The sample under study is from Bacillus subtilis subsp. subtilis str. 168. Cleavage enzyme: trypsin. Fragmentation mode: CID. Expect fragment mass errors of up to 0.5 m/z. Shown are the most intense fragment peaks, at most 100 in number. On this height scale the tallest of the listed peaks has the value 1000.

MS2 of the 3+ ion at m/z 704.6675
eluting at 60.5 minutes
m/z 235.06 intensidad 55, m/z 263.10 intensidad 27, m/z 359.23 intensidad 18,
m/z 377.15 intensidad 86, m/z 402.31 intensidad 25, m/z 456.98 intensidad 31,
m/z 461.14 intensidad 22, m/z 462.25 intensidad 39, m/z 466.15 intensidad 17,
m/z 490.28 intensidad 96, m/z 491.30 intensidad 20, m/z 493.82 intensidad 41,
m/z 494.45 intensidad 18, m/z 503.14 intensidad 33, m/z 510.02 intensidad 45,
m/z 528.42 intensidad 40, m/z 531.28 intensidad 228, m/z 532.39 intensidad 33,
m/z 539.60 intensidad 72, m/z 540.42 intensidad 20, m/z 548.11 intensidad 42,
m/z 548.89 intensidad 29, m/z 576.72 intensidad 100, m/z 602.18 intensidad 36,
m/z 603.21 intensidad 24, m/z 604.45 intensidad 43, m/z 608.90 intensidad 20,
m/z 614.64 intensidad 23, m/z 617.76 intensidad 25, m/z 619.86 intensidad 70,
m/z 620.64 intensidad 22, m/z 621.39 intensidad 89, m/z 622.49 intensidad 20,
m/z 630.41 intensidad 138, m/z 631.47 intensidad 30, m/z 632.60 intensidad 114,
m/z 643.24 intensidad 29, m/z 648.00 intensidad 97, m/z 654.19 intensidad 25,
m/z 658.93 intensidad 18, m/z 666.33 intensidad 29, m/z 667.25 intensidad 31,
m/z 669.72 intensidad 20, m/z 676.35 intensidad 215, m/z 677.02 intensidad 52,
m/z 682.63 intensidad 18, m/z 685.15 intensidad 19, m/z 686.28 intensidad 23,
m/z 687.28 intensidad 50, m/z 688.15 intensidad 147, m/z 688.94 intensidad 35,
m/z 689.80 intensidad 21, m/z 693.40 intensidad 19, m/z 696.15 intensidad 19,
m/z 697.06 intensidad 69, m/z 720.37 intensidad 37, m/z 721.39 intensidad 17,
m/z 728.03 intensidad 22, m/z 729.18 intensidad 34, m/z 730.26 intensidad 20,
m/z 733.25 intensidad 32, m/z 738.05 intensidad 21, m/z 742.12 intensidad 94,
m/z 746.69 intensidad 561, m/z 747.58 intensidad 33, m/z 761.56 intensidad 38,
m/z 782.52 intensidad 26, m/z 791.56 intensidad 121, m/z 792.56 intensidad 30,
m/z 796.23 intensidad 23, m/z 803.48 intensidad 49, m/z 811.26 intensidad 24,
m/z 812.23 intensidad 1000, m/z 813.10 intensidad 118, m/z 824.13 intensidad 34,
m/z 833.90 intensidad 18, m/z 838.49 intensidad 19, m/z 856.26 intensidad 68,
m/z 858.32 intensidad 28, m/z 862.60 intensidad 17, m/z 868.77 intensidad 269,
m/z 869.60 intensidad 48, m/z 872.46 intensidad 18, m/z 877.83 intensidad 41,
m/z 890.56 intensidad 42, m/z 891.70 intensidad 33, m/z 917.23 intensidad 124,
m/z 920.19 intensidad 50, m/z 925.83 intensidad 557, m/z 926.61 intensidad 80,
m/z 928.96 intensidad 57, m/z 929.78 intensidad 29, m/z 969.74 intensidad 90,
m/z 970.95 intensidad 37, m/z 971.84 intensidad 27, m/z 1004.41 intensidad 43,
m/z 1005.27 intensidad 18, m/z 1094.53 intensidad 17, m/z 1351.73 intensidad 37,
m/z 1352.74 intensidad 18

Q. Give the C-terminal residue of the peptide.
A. Arginine (R)

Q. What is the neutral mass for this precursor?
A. By the relation M = (m/z − 1.00728) × 3, M is 2110.981 Da.

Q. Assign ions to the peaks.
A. a2 at 235.06 | b2 at 263.10 | b3 at 377.15 | y3 at 402.31 | b4 at 490.28 | b4 M+1 at 491.30 | y4 at 531.28 | y4 M+1 at 532.39 | b5 at 621.39 | b5 M+1 at 622.49 | y5 at 630.41 | y5 M+1 at 631.47 | y10^2+ at 632.60 | b11^2+ at 676.35 | y11-18^2+ at 688.15 | y11^2+ at 697.06 | b6 at 720.37 | b6 M+1 at 721.39 | b12^2+ at 742.12 | y12^2+ at 746.69 | y6 at 761.56 | b13^2+ at 791.56 | y13^2+ at 812.23 | y14^2+ at 868.77 | y7 at 890.56 | y15^2+ at 925.83 | b16^2+ at 969.74 | b9 at 1094.53 | b11 at 1351.73 | b11 M+1 at 1352.74

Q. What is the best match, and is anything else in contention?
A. DFNLMVENMKEMVEQVR
Match confidence: 99%

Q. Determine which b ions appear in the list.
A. b2, b3, b4, b5, b6, b9, b11, b12, b13 and b16.

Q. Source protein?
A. Methyl-accepting chemotaxis protein McpC (mcpC, P54576), residues 337 to 353.

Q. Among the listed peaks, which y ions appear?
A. y3, y4, y5, y6, y7, y10, y11, y12, y13, y14 and y15.

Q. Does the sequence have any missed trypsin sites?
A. 1 skipped, after K10.